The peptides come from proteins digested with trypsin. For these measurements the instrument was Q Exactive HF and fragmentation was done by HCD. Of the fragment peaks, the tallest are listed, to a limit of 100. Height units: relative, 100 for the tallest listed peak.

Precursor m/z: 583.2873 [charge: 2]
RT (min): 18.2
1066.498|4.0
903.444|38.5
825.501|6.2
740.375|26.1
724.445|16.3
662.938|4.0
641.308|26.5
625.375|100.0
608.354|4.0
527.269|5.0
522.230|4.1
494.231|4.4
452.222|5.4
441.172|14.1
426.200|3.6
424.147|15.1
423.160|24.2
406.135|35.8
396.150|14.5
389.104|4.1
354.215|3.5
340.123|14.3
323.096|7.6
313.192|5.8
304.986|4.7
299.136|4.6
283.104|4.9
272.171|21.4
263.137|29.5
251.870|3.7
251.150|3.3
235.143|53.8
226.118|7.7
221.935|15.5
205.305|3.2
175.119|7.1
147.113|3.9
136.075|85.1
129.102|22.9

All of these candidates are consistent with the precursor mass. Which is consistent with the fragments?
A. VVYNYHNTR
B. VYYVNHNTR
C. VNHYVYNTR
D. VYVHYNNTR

The answer is VYYVNHNTR, option B.

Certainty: 99%
Peak identities:
175.119 → y1
527.269 → y4
641.308 → y5
740.375 → y6
903.444 → y7
452.222 → y7 2+
1066.498 → y8
263.137 → b2
426.200 → b3
235.143 → a2
136.075 → imm(Y)